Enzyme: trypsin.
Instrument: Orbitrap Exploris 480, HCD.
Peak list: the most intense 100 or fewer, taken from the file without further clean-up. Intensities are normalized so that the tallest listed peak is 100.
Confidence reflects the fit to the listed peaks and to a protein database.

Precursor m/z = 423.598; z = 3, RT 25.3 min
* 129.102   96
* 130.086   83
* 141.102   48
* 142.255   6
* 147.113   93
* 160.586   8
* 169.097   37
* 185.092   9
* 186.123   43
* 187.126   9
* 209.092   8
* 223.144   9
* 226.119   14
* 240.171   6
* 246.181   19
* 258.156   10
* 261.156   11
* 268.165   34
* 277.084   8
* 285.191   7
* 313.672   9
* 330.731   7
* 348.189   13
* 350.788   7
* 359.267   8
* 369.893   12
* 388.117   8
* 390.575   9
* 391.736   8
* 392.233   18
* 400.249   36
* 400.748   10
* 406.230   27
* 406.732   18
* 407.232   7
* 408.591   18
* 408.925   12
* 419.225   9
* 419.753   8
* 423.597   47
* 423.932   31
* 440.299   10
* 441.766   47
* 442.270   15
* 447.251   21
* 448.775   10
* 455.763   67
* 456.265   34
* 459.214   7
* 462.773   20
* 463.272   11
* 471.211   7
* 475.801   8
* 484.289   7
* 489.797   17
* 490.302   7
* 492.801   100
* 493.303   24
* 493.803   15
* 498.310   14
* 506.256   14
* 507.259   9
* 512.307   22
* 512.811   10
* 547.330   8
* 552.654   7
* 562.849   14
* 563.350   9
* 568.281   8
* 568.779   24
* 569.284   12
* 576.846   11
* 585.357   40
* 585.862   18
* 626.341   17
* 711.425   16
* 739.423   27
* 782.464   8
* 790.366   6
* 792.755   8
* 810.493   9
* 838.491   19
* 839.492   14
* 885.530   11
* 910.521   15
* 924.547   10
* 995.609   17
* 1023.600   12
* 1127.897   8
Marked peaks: 129.102 y1-H2O | 130.086 y1-NH3 | 147.113 y1 | 246.181 y2 | 268.165 b2-NH3 | 285.191 b2 | 359.267 y3 | 390.575 y9(3+) | 391.736 b6(2+) | 423.597 precursor(3+) | 423.932 precursor(3+) isotope | 447.251 b7-NH3(2+) | 455.763 b7(2+) | 456.265 b7(2+) isotope | 484.289 y8-NH3(2+) | 492.801 y8(2+) | 493.303 y8(2+) isotope | 493.803 y8(2+) 2nd isotope | 498.310 b4 | 512.307 b8(2+) | 512.811 b8(2+) isotope | 576.846 y9-NH3(2+) | 585.357 y9(2+) | 585.862 y9(2+) isotope | 782.464 b6 | 885.530 y7 | 910.521 b7 | 995.609 a8 | 1023.600 b8
Assignment: VK[+57.0215]VNRQQLVK
Assignment confidence: 80%
Could also be: [+57.0215]-VKVNRQQLVK, 10%
Localization is not certain.
Neutral mass: 1267.772 Da